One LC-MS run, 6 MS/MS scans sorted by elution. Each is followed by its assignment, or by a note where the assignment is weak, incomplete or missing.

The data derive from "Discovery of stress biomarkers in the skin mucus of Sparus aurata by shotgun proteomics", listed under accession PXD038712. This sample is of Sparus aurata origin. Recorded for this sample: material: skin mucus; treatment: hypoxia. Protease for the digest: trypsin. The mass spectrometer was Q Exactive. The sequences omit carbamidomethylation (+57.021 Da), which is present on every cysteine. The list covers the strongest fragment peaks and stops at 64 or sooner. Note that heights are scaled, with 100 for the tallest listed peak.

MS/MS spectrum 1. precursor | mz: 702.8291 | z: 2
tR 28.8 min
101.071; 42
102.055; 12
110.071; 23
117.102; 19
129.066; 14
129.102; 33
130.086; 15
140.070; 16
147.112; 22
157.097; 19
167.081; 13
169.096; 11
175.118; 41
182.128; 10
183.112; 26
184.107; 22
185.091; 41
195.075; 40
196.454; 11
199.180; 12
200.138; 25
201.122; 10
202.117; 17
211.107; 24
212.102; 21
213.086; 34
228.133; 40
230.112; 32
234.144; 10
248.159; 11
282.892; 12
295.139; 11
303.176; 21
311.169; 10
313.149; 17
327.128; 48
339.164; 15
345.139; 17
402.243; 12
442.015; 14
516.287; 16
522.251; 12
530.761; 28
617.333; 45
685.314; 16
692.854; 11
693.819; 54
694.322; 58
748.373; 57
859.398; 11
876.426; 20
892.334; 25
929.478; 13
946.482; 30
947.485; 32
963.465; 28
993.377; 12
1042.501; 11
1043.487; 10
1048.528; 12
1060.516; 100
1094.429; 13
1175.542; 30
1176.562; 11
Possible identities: not identified
Measured neutral mass: 1403.644 Da

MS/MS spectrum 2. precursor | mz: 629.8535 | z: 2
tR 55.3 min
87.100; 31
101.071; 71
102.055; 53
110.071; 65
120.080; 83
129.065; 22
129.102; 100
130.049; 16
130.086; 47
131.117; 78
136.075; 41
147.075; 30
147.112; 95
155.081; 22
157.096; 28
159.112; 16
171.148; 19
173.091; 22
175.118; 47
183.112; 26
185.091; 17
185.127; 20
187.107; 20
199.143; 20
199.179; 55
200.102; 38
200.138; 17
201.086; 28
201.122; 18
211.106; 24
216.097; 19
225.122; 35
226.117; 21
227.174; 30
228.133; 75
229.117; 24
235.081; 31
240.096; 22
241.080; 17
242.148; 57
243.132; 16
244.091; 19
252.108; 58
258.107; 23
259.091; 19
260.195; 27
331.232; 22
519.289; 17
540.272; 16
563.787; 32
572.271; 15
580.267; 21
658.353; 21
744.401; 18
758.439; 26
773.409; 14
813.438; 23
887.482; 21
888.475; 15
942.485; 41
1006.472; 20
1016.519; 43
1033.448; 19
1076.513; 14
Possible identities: not identified
Measured neutral mass: 1257.692 Da

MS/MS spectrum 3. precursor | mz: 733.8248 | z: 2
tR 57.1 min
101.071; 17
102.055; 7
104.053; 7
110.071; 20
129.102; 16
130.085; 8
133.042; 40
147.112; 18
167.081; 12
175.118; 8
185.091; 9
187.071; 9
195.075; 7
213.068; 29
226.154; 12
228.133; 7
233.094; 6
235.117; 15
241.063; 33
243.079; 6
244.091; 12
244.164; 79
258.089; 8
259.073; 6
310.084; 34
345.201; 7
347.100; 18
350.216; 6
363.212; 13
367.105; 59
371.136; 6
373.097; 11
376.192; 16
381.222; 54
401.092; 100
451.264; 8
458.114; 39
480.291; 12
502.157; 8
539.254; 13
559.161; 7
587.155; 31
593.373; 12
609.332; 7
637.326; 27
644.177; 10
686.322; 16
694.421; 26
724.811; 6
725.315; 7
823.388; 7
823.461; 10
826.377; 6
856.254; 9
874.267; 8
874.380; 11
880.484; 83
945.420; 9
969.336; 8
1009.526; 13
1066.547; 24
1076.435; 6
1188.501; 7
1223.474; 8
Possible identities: not identified
Measured neutral mass: 1465.635 Da

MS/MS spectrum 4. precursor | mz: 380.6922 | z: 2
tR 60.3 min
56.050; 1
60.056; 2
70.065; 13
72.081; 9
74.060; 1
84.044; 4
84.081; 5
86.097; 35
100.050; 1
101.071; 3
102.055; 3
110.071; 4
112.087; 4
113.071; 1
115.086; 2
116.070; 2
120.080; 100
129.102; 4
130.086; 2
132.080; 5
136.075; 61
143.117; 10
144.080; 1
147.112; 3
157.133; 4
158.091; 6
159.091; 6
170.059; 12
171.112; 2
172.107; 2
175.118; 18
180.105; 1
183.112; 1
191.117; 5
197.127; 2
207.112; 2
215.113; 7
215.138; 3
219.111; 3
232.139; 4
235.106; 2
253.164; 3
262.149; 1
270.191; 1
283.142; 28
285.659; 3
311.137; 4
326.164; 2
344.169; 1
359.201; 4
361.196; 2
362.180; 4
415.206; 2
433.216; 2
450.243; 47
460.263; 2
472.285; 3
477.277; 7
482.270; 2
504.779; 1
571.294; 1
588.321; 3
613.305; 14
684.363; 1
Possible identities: no confident match
Measured neutral mass: 759.370 Da

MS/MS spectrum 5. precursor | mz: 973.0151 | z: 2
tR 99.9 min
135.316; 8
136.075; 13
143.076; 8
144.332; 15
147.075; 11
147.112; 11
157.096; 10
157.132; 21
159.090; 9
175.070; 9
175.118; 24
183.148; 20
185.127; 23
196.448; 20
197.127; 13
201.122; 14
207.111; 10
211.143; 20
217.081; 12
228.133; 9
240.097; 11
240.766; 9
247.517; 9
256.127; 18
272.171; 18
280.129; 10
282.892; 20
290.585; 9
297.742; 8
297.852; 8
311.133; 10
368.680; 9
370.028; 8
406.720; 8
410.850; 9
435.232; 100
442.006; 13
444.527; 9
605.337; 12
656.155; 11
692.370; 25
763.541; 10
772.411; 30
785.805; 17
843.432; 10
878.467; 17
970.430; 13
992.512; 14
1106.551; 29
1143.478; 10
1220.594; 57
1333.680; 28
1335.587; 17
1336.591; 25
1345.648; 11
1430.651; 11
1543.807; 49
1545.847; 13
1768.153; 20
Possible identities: not identified
Measured neutral mass: 1944.016 Da

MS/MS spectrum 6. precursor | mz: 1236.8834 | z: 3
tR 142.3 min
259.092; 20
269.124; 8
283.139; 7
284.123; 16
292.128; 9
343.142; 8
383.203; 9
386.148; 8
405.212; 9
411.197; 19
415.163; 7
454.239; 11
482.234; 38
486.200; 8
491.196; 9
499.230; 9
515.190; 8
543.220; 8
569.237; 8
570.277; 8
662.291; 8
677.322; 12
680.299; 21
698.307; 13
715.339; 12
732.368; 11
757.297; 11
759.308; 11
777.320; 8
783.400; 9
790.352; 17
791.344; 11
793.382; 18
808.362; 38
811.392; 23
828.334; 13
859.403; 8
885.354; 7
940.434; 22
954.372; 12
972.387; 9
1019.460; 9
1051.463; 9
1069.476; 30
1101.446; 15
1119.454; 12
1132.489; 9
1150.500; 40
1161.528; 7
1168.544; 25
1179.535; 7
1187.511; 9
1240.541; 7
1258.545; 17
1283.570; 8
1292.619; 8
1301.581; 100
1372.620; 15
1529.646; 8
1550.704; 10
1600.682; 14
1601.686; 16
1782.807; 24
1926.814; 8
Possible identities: not identified
Measured neutral mass: 3707.628 Da